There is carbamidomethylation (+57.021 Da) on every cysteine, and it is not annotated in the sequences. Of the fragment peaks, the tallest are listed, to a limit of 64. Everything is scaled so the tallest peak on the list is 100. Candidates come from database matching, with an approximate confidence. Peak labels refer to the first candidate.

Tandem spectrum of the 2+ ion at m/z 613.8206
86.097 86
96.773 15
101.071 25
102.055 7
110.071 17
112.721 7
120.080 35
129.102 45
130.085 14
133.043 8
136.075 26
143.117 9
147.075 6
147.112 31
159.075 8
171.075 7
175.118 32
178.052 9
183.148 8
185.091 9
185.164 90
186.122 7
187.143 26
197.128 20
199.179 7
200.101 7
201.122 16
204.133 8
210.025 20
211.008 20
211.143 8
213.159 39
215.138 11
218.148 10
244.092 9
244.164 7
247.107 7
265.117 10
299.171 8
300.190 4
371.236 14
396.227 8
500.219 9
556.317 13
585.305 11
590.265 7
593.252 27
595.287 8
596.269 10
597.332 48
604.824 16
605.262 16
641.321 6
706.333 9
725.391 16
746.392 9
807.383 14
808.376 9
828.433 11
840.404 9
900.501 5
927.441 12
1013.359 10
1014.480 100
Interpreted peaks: 175.118 [y1], 371.236 [y3], 597.332 [y5], 299.171 [y5++], 725.391 [y6], 927.441 [y8], 1014.480 [y9], 213.159 [b2], 300.190 [b3], 185.164 [a2], 197.128 [int PV], 201.122 [int IS], 244.092 [int DQ], 86.097 [immonium L/I], 101.071 [immonium Q], 102.055 [immonium E]
Suggested sequence: VISSDQPEPVR
ID confidence: 99%
Mods: none; Chemical formula: C52H87N15O19; Calculated mass: 1225.6303 Da; Intensity explained: 46%; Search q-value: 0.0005; Measured neutral mass: 1225.627 Da; Residues whose order the peaks leave open: V1-I2, S4-D5, P7-E8, P9-V10

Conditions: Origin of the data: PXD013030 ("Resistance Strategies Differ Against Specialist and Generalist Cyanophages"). Recorded for this sample: organism: Synechococcus; treatment: cyanophage infection. The protein sample was treated with trypsin for digestion. MS2 spectra: HCD, acquired on Q Exactive.